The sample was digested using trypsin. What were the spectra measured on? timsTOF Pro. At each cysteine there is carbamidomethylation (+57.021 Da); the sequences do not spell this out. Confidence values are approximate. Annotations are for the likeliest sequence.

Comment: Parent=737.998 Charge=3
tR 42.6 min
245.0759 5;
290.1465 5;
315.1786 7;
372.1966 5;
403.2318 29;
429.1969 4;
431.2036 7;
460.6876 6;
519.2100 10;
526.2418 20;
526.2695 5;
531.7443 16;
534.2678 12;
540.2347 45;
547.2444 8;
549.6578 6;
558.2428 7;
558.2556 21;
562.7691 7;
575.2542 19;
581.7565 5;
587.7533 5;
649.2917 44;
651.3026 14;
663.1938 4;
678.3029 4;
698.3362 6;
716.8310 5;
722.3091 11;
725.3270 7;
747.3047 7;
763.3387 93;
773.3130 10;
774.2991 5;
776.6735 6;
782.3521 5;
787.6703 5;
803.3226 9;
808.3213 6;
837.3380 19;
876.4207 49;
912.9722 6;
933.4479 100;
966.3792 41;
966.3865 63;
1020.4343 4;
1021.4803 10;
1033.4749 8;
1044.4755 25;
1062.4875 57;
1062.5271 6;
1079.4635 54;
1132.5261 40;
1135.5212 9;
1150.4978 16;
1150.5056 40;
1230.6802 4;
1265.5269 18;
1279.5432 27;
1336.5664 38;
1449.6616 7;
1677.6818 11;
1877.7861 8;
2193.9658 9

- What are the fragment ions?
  {"933.4479": "y8+", "763.3387": "y6+", "1062.4875": "y9+", "1079.4635": "b9+", "876.4207": "y7+", "540.2347": "b9++", "649.2917": "y5+", "966.3792": "b8+", "1336.5664": "b12+", "403.2318": "y3+", "1279.5432": "b11+", "1044.4755": "y9-H2O+", "558.2556": "y10-H2O++", "837.3380": "b7+", "531.7443": "y9++", "1150.4978": "b10+", "534.2678": "y4+", "722.3091": "b6+", "315.1786": "b3+", "725.3270": "b13++", "1449.6616": "b13+", "782.3521": "b14++", "290.1465": "y2+", "245.0759": "internal-DE", "429.1969": "internal-DELA"}

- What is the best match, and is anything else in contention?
  GTRDEYDELAEGLNDMLDR, 99%

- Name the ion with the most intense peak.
  m/z 933.4479 is assigned as y8+, that is, the last 8 residues (GLNDMLDR), charge 1+.

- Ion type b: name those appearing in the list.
  b3, b6, b7, b8, b9, b10, b11, b12, b13 and b14.

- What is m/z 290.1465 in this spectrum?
  It is y2+ at m/z 290.1465: the last 2 residues (DR), charge 1+.